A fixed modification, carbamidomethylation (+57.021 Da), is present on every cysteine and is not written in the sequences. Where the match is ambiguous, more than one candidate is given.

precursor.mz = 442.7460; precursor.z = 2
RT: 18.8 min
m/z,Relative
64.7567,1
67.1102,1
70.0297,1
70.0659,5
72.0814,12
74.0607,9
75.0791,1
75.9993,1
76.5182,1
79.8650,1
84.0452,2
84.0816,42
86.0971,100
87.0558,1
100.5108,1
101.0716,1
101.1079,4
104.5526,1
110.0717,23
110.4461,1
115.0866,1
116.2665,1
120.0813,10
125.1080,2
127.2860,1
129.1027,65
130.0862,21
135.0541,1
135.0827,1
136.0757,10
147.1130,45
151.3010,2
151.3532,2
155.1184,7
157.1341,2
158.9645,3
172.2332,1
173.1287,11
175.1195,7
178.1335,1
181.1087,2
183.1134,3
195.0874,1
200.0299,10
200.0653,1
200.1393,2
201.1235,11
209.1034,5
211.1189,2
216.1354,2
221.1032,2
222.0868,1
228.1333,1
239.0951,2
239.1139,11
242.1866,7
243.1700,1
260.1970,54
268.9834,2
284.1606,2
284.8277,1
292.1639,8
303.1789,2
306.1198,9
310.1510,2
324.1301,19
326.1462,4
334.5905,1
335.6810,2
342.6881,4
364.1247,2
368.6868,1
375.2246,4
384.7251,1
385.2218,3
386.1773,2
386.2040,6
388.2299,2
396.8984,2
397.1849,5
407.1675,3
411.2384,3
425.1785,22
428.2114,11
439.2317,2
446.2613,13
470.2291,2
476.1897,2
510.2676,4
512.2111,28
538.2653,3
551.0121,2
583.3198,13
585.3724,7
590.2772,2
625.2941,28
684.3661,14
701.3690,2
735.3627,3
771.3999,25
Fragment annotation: 147.1130 -> y1 | 260.1970 -> y2 | 375.2246 -> y3 | 446.2613 -> y4 | 583.3198 -> y5 | 292.1639 -> y5²⁺ | 684.3661 -> y6 | 342.6881 -> y6²⁺ | 771.3999 -> y7 | 386.2040 -> y7²⁺ | 201.1235 -> b2 | 439.2317 -> b4 | 510.2676 -> b5 | 625.2941 -> b6 | 129.1027 -> y1-H2O | 130.0862 -> y1-NH3 | 242.1866 -> y2-H2O | 243.1700 -> y2-NH3 | 183.1134 -> b2-H2O | 284.1606 -> b3-H2O | 173.1287 -> a2 | 411.2384 -> a4 | 181.1087 -> internal HA-CO | 209.1034 -> internal HA | 211.1189 -> internal TH-CO | 221.1032 -> internal TH-H2O | 239.1139 -> internal TH | 310.1510 -> internal THA | 324.1301 -> internal HAD | 326.1462 -> internal STH | 397.1849 -> internal STHA | 425.1785 -> internal THAD | 74.0607 -> imm(T) | 84.0816 -> imm(K-NH3) | 86.0971 -> imm(L/I) | 101.1079 -> imm(K) | 110.0717 -> imm(H)
Shortlist:
- LSTHADLK - 0.99
Modifications: none
Chemical formula: C38H65N11O13
Theoretical neutral mass: 883.4763 Da
Precursor error: +1.3 ppm
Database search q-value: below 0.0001
Order taken from the database: none

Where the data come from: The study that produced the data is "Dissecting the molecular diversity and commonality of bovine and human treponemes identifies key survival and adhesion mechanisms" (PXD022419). Recorded for this sample: organism: Treponema phagedenis; material: cell pellet. The enzyme used for digestion was trypsin. What were the spectra measured on? Q Exactive.